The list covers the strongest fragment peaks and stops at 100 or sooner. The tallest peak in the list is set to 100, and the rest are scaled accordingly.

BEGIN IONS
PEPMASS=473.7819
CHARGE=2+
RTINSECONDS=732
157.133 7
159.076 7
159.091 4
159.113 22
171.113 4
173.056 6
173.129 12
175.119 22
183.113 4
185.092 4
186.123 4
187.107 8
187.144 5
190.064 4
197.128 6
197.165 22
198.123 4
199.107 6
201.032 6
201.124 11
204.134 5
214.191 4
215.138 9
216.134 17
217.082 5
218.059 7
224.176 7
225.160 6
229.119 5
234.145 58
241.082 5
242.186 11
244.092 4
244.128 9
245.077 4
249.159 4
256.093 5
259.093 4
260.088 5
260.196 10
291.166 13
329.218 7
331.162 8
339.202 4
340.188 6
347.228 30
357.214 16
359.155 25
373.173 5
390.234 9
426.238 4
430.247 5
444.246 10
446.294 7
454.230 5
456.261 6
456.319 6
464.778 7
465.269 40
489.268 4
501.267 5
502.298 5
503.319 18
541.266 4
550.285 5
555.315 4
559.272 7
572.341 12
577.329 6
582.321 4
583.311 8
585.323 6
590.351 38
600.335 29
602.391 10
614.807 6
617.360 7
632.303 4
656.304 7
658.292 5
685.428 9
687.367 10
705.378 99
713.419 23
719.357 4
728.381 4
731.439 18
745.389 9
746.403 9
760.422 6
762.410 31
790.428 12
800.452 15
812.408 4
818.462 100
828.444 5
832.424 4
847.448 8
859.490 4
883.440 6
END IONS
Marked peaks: y2 at 234.145; y3 at 347.228; y4 at 446.294; y5 at 503.319; y6 at 590.351; y7 at 705.378; y8 at 818.462; b2 at 242.186; b3 at 357.214; b4 at 444.246; b5 at 501.267; b6 at 600.335; b7 at 713.419; b8 at 800.452; y2-H2O at 216.134; y4-NH3(2+) at 215.138; y6-H2O at 572.341; y7-H2O at 687.367; b2-H2O at 224.176; b2-NH3 at 225.160; b3-H2O at 339.202; b3-NH3 at 340.188; b4-H2O at 426.238; b6-H2O at 582.321; b6-NH3 at 583.311; a2 at 214.191; a3 at 329.218; a7 at 685.428; precursor-H2O(2+) at 464.778; precursor-NH3(2+) at 465.269; int. LS-CO at 173.129; int. LS-H2O at 183.113; int. LS at 201.124; int. LD at 229.119; int. SGV at 244.128; int. DSG at 260.088; int. DSGV at 359.155; int. LDSG at 373.173
What it could be: {"KLDSGVLSK": 0.99}
PTMs: none | Calculated mass: 945.5495 Da | Precursor error: -0.3 ppm | Bond coverage: 8 of 8 | From protein: Reticulon-like protein (LOC104232361, A0A1U7XBM3) | Position in protein: 228-236 | Measured neutral mass: 945.549 Da | Order not shown by the fragments: none

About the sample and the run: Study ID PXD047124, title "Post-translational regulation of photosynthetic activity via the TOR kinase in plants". This sample is of Nicotiana benthamiana origin. Experimental condition: material: leaf; treatment: biotin labelling; extract: streptavidin enrichment of biotinylated proteins. The protease here was trypsin. Fragment spectra were generated by HCD and measured on Q Exactive.